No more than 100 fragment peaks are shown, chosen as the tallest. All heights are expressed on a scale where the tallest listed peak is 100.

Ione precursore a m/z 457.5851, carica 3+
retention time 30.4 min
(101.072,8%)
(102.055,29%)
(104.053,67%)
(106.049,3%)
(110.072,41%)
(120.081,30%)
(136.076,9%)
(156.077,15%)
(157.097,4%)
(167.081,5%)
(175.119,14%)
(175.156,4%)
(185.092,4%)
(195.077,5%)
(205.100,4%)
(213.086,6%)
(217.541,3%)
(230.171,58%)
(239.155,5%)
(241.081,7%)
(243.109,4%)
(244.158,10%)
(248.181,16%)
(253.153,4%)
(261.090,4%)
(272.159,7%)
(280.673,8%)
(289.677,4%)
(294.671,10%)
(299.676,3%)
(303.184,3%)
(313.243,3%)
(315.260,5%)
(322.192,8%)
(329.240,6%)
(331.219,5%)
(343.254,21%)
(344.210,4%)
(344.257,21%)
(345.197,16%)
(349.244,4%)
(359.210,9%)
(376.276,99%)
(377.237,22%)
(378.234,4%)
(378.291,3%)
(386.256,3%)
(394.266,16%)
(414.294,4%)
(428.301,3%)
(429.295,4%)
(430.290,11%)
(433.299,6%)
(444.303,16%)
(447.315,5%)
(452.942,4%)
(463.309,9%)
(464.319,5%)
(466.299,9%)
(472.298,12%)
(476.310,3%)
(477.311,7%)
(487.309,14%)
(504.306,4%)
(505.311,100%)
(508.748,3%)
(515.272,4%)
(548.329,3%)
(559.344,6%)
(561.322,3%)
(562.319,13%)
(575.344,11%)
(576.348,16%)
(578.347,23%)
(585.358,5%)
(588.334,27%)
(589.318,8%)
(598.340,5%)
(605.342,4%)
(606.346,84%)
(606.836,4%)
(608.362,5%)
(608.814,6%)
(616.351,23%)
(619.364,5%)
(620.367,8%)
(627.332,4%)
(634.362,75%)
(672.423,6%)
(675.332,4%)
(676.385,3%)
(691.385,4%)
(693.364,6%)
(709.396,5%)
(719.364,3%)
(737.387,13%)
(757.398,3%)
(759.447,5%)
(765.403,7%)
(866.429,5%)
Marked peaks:
- y1 +K[TMT6plex], 376.276
- y3 +EE, 634.362
- y4 +M, 765.403
- b1 +[TMT6plex]-F, 377.237
- b3 +QT, 606.346
- b4 +M, 737.387
- b5 +E, 866.429
- y2-H2O, 487.309
- y2-H2O^2, 244.158
- y3-H2O, 616.351
- b3-H2O, 588.334
- b3-NH3, 589.318
- a1, 349.244
- a3, 578.347
- a4, 709.396
- ME internal, 261.090
- Q immonium, 101.072
- E immonium, 102.055
- M immonium, 104.053
- F immonium, 120.081
- intact tag, 230.171
Proposed peptide: [TMT6plex]-FQTMEEK[TMT6plex] (98%)
Molecular formula: C55[13C]8H101N11[15N]2O18S
Calculated monoisotopic mass: 1369.7317 Da
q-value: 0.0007
Residues the ladder does not order: Q2-T3

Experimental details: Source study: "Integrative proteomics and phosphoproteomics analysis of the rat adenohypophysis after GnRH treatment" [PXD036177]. In terms of species, the sample is from Rattus norvegicus. Recorded for this sample: material: adenohypophysis; multiplexed conditions: negative control and GnRH (gonadorelin) treated. Enzyme: trypsin. Instrument used: Q Exactive HF. Fragmentation used: HCD.